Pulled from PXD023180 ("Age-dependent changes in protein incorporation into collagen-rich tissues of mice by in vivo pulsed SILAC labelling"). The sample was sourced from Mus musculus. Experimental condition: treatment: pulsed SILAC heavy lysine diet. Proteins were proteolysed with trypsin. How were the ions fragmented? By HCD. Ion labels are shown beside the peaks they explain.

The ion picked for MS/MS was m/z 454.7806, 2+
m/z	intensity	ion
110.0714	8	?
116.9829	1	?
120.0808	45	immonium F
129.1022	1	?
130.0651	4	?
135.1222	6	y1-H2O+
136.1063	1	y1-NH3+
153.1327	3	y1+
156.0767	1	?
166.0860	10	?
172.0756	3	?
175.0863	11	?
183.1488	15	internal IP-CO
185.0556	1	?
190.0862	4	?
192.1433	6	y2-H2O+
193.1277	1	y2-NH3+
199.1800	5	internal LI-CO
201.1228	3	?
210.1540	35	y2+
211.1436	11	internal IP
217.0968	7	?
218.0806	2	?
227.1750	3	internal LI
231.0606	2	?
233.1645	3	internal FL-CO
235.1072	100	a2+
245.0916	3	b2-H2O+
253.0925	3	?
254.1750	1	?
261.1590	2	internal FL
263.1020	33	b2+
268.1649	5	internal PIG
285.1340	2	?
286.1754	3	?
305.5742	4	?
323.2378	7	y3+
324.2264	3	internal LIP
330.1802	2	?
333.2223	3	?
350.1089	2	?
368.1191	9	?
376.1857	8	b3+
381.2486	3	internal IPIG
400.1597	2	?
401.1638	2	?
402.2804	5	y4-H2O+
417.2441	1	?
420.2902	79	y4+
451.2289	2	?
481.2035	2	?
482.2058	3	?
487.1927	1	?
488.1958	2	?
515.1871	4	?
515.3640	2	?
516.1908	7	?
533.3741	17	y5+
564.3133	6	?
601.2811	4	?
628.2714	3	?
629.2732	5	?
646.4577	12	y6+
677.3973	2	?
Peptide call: DFLIPIGK(+6.02) 99%
Molecular formula: C38[13C]6H71N9O11
Calculated mass: 907.5474 Da
Bonds covered: 6 of 7
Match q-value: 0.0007
Protein match: Pyruvate dehydrogenase E1 component subunit beta, mitochondrial (Pdhb, Q9D051)
Taxon: Mus musculus
Observed mass: 907.547 Da